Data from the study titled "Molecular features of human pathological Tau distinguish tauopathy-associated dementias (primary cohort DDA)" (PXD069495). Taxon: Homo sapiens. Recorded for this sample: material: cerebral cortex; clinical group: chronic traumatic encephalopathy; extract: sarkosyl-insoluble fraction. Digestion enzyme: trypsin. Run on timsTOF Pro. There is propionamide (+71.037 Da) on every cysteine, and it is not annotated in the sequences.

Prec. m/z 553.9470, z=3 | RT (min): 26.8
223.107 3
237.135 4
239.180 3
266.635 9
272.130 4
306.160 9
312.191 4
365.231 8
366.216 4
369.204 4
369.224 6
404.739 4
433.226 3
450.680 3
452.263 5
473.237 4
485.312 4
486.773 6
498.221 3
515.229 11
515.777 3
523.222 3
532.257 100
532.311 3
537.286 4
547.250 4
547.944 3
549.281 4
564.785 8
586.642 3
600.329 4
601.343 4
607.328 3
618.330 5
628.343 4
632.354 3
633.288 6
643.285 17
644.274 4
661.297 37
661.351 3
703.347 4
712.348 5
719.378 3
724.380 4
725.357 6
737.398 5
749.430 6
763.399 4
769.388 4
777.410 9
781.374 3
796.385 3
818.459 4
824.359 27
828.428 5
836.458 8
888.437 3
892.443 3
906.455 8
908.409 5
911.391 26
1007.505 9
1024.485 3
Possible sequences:
1) VHKPSSLSYEPEMR (0.99)
Formula: C72H114N20O23S | Calculated monoisotopic mass: 1658.8086 Da | Error: +6.3 ppm | Cleavages seen: 8 of 13 | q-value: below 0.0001 | Source protein: WD repeat and FYVE domain-containing protein 3 (WDFY3, Q8IZQ1) | Location: 965-978 | Taxon: Homo sapiens | Measured neutral mass: 1658.819 Da | Order taken from the database: V1-H2, P4-S6, P11-E12, M13-R14
Fragment annotation: 237.135 (b2), 266.635 (y4^2), 306.160 (y2), 365.231 (b3), 366.216 (b7-H2O^2), 515.229 (y4-NH3), 532.257 (y4), 547.250 (y9-H2O^2), 547.944 (precursor-H2O^3), 564.785 (b10^2), 618.330 (b6-H2O), 643.285 (y5-H2O), 644.274 (y5-NH3), 661.297 (y5), 703.347 (y12-H2O^2), 712.348 (y12^2), 749.430 (b7), 818.459 (b8-H2O), 824.359 (y6), 836.458 (b8), 911.391 (y7), 1024.485 (y8)